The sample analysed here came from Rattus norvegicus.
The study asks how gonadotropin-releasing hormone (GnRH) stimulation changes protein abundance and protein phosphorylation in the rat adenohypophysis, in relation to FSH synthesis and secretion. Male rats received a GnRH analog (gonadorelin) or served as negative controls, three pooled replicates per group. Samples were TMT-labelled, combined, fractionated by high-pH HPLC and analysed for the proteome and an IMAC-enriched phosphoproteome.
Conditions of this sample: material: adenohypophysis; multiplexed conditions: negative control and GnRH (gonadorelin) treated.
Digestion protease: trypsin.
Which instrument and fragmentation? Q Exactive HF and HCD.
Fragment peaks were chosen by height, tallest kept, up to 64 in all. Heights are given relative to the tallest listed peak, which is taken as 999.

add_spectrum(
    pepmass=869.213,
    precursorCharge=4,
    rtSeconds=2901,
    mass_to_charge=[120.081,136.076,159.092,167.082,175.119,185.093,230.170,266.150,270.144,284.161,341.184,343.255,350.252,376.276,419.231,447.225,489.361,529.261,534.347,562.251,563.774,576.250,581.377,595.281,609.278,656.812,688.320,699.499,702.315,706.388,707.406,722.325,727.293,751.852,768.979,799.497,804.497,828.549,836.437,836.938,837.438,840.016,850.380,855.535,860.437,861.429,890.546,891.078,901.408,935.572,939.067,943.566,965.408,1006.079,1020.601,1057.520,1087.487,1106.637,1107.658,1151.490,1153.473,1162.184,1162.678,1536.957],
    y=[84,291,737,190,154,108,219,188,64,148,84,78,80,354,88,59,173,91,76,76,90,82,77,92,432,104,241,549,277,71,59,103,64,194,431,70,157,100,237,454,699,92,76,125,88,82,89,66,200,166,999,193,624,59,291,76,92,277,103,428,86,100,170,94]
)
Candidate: (tmt)-M(ox)ETDQDWPSVYPTAAPFK(tmt)PSAVPLPVR
How sure: 99%
Mods: a TMT 6/10/11-plex tag on the N-terminus, oxidation on M1 and a TMT 6/10/11-plex tag on K18; Calculated monoisotopic mass: 3472.8107 Da; Explained intensity: 50%; Bond coverage: 13 of 26; Protein: Mitochondrial ribosomal protein S35 (Mrps35, A0ABK0LF84); Neutral mass: 3472.823 Da
Peaks accounted for:
Imm-F: 120.081
Imm-Y: 136.076
Imm-W: 159.092
y1: 175.119
intact tag: 230.170
int PSV-H2O: 266.150
int PTA: 270.144
int PSV: 284.161
int PTAA: 341.184
int PSVY: 447.225
y5: 581.377
b4: 722.325
y12 2+: 768.979
y13 2+: 804.497
y14 2+: 840.016
b5: 850.380
y15 2+: 890.546
b6-CH4SO: 901.408
y9: 935.572
y16 2+: 939.067
b6: 965.408
y17 2+: 1020.601
b7-CH4SO: 1087.487
b7: 1151.490
y20 2+: 1162.184
y20 2+ M+1: 1162.678
y12: 1536.957
Likely co-fragmented peptide: (tmt)-LFHEDGEC(cam)WVYDEPLLK(tmt)/3 at m/z 870.11, with y1 376.276, y2 489.361, y4 699.499, y6 943.566, b7 1057.520, y7 1106.637